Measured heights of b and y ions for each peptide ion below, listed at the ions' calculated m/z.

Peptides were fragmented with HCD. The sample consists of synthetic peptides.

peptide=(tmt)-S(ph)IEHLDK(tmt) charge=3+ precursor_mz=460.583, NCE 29
302.697 (5) [y_3 2+]
371.226 (35) [y_4 2+]
376.276 (41) [y_1]
388.681 (85) [b_4 2+]
397.169 (6) [b_1]
435.748 (3) [y_5 2+]
445.223 (9) [b_5 2+]
491.303 (100) [y_2]
502.736 (10) [b_6 2+]
604.387 (51) [y_3]
639.295 (24) [b_3]
741.446 (2) [y_4]
776.354 (7) [b_4]

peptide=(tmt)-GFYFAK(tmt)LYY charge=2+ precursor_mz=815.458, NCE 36
287.192 (27) [b_1]
345.145 (1) [y_2]
434.260 (37) [b_2]
586.847 (100) [b_6 2+]
597.323 (48) [b_3]
643.389 (69) [b_7 2+]
724.921 (39) [b_8 2+]
744.392 (50) [b_4]
886.524 (28) [y_5]
1033.592 (23) [y_6]
1172.687 (3) [b_6]
1196.655 (16) [y_7]
1343.724 (7) [y_8]

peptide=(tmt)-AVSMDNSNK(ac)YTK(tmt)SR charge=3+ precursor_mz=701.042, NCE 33
175.119 (15) [y_1]
262.151 (6) [y_2]
301.207 (28) [b_1]
310.208 (3) [y_3 2+]
360.732 (3) [y_4 2+]
400.276 (21) [b_2]
442.264 (6) [y_5 2+]
487.308 (9) [b_3]
527.316 (7) [y_6 2+]
584.338 (8) [y_7 2+]
609.803 (18) [b_9 2+]
618.348 (6) [b_4]
619.409 (2) [y_3]
627.854 (7) [y_8 2+]
684.875 (100) [y_9 2+]
720.457 (7) [y_4]
733.375 (43) [b_5]
742.389 (5) [y_10 2+]
807.909 (4) [y_11 2+]
847.418 (6) [b_6]
851.425 (18) [y_12 2+]
883.520 (6) [y_5]
900.959 (15) [y_13 2+]
920.487 (2) [b_12 2+]
934.450 (4) [b_7]
964.003 (13) [b_13 2+]
1048.493 (4) [b_8]
1053.625 (2) [y_6]
1167.668 (2) [y_7]
1218.599 (2) [b_9]

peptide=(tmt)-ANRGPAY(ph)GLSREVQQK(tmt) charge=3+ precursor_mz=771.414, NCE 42
286.179 (10) [b_3 2+]
301.207 (37) [b_1]
376.276 (100) [y_1]
398.735 (9) [b_6 2+]
415.250 (27) [b_2]
504.334 (45) [y_2]
508.806 (12) [y_6 2+]
548.761 (10) [b_8 2+]
552.322 (16) [y_7 2+]
571.351 (37) [b_3]
605.303 (12) [b_9 2+]
628.373 (21) [b_4]
632.393 (47) [y_3]
637.375 (14) [y_9 2+]
648.819 (8) [b_10 2+]
731.461 (32) [y_4]
794.408 (10) [y_11 2+]
842.935 (19) [y_12 2+]
860.504 (28) [y_5]
871.445 (37) [y_13 2+]

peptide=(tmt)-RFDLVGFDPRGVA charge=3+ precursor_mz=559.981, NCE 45
193.639 (8) [b_1 2+]
267.173 (1) [b_2 2+]
324.687 (100) [b_3 2+]
381.229 (8) [b_4 2+]
386.271 (3) [b_1]
402.246 (3) [y_4]
430.763 (4) [b_5 2+]
459.274 (10) [b_6 2+]
499.299 (78) [y_5]
532.808 (3) [b_7 2+]
590.322 (15) [b_8 2+]
648.367 (12) [b_3]
745.409 (3) [b_11 2+]
761.451 (5) [b_4]
818.416 (1) [y_8]
860.519 (1) [b_5]
917.541 (4) [b_6]

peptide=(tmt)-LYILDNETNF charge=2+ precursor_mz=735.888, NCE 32
166.086 (9) [y_1]
280.129 (17) [y_2]
343.254 (17) [b_1]
381.177 (4) [y_3]
506.318 (41) [b_2]
619.402 (100) [b_3]
732.486 (85) [b_4]
847.513 (98) [b_5]
961.556 (44) [b_6]
1090.598 (46) [b_7]
1191.646 (17) [b_8]

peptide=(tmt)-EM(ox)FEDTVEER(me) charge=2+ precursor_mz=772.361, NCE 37
189.135 (85) [y_1]
318.177 (100) [y_2]
359.213 (52) [b_1]
447.220 (5) [y_3]
506.248 (7) [b_2]
546.288 (9) [y_4]
647.336 (70) [y_5]
653.317 (7) [b_3]
762.363 (17) [y_6]
782.359 (6) [b_4]
891.405 (11) [y_7]
897.386 (12) [b_5]
998.434 (9) [b_6]
1038.474 (18) [y_8]
1097.502 (4) [b_7]
1226.545 (4) [b_8]

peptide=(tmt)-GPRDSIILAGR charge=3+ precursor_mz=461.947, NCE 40
175.119 (64) [y_1]
232.140 (15) [y_2]
270.676 (23) [b_3 2+]
287.192 (28) [b_1]
303.178 (55) [y_3]
328.190 (66) [b_4 2+]
371.706 (36) [b_5 2+]
384.244 (4) [b_2]
416.262 (100) [y_4]
428.248 (43) [b_6 2+]
484.790 (81) [b_7 2+]
529.346 (83) [y_5]
541.332 (51) [b_8 2+]
549.325 (6) [y_10 2+]
576.851 (15) [b_9 2+]
605.361 (26) [b_10 2+]
642.430 (15) [y_6]
729.462 (28) [y_7]
742.405 (2) [b_5]
844.489 (17) [y_8]
855.489 (9) [b_6]
968.573 (9) [b_7]

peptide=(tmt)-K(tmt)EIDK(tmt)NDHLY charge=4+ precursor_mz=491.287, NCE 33
182.081 (3) [y_1]
295.165 (5) [y_2]
358.739 (2) [b_2 2+]
434.618 (2) [b_5 3+]
472.632 (3) [b_6 3+]
472.794 (3) [b_4 2+]
510.975 (100) [b_7 3+]
556.661 (75) [b_8 3+]
594.356 (2) [b_9 3+]
765.958 (1) [b_7 2+]